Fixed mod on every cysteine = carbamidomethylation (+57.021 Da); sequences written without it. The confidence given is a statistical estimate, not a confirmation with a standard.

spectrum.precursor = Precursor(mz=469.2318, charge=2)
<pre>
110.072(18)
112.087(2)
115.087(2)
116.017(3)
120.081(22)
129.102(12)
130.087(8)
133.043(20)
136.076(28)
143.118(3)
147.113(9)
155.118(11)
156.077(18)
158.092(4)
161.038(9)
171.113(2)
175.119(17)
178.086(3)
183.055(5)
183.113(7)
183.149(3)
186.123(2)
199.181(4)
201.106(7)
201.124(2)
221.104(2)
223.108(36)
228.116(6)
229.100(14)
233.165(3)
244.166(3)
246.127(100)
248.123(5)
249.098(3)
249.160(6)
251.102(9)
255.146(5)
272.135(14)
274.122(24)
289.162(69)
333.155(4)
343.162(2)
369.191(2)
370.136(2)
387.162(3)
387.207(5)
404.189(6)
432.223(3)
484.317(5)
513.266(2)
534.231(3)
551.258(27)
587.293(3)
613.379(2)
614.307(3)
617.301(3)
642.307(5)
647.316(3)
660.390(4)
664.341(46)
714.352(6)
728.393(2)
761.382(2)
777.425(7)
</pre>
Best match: CLIFDNR [tentative, 50%]; CLLFDNR [tentative, 50%]
Mass alone cannot separate the I and L versions.
Neutral mass: 936.449 Da
Labelled peaks, assuming the first: 246.127 -> a2; 289.162 -> y2; 664.341 -> y5; 551.258 -> y4; 274.122 -> b2; 120.081 -> Imm-F; 133.043 -> a1; 175.119 -> y1; 272.135 -> y2-NH3; 777.425 -> y6; 404.189 -> y3; 387.207 -> b3; 158.092 -> y1-NH3; 534.231 -> y4-NH3; 647.316 -> y5-NH3; 387.162 -> y3-NH3; 112.087 -> Imm-R-NH3

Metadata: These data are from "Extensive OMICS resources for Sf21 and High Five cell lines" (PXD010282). The study's record names Spodoptera frugiperda and Trichoplusia ni. Peptides were generated by digestion with trypsin. Fragment peaks have been charge-reduced to 1+ wherever their charge could be determined.